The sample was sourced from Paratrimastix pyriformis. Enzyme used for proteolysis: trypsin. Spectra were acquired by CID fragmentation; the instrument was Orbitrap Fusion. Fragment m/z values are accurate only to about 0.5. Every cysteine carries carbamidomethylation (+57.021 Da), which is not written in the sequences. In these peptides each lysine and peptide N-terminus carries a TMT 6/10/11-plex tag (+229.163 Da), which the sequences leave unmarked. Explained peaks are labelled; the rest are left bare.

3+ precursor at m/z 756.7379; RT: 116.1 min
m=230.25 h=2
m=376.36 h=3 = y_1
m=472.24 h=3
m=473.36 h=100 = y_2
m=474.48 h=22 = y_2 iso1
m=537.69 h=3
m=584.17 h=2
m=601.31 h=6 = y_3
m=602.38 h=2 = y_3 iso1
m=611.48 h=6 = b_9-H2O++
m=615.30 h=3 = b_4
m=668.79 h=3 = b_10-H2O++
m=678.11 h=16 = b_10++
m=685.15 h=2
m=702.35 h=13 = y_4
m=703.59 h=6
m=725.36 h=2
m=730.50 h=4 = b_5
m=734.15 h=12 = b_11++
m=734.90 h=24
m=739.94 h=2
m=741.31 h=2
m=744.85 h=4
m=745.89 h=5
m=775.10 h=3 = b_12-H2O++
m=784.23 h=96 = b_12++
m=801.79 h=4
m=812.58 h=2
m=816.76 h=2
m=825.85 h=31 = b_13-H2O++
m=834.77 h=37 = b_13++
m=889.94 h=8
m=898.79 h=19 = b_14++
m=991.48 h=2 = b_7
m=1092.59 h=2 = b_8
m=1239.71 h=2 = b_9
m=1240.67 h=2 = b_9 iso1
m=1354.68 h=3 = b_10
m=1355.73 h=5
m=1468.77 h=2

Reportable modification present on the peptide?
No, none.

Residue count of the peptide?
It has 16 residues.

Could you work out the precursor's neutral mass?
A neutral mass of 2267.192 Da follows from (m/z − 1.00728) × 3.

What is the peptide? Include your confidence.
* SQGLDCTTFDLVTQPK [99%]

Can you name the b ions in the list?
b4, b5, b7, b8, b9, b10, b11, b12, b13 and b14.